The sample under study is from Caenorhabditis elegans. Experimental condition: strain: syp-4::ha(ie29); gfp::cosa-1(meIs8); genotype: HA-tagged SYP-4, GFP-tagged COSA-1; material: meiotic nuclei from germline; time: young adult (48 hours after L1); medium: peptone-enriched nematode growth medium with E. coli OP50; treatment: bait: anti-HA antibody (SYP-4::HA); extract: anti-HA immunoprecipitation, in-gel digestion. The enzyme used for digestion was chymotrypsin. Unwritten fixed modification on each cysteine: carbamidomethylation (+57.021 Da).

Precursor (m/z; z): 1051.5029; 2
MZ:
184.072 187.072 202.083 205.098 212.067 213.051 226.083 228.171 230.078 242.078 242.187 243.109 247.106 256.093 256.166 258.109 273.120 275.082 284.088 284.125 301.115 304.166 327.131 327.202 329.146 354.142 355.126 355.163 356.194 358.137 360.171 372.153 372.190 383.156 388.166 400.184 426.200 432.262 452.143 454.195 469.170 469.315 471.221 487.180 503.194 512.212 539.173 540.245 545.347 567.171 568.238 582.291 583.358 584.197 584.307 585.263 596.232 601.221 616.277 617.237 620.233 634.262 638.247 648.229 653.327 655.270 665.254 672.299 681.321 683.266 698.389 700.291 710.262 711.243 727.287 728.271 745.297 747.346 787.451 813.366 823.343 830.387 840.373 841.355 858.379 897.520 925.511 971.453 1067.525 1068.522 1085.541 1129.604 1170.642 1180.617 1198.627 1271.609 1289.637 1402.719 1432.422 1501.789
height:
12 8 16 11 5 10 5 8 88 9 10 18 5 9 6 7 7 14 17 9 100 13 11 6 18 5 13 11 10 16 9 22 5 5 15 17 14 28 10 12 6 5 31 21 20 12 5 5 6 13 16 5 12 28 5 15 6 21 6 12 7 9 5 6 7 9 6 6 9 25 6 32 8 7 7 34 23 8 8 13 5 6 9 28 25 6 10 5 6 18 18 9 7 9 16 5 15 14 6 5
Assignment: NDAADNVICGGIDNQIKVW (confidence 0.99)
Formula: C89H140N26O31S | Mass error: +0.7 ppm | Source protein: WD_REPEATS_REGION domain-containing protein (snrp-40.2, O02097) | Position in protein: 172-190 | Organism: Caenorhabditis elegans | Order not shown by the fragments: N1-D2, G10-D13, N14-Q15
Identified fragments: 205.098 = y1 +W; 304.166 = y2 +V; 432.262 = y3 +K; 545.347 = y4 +I; 787.451 = y6 +NQ; 1129.604 = y10; 1289.637 = y11 +C; 1402.719 = y12 +I; 1501.789 = y13 +V; 230.078 = b2 +ND; 301.115 = b3 +A; 372.153 = b4 +A; 487.180 = b5 +D; 601.221 = b6 +N; 700.291 = b7 +V; 212.067 = b2-H2O; 213.051 = b2-NH3; 284.088 = b3-NH3; 354.142 = b4-H2O; 355.126 = b4-NH3; 469.170 = b5-H2O; 584.197 = b6-NH3; 683.266 = b7-NH3; 202.083 = a2; 273.120 = a3; 672.299 = a7; 187.072 = int(DA); 228.171 = int(KV); 242.187 = int(IK); 243.109 = int(NQ); 258.109 = int(DAA); 275.082 = int(CGG); 327.202 = int(NVI); 329.146 = int(DNV); 356.194 = int(NQI); 358.137 = int(DNQ); 388.166 = int(ICGG); 400.184 = int(ADNV); 469.315 = int(QIKV); 471.221 = int(IDNQ)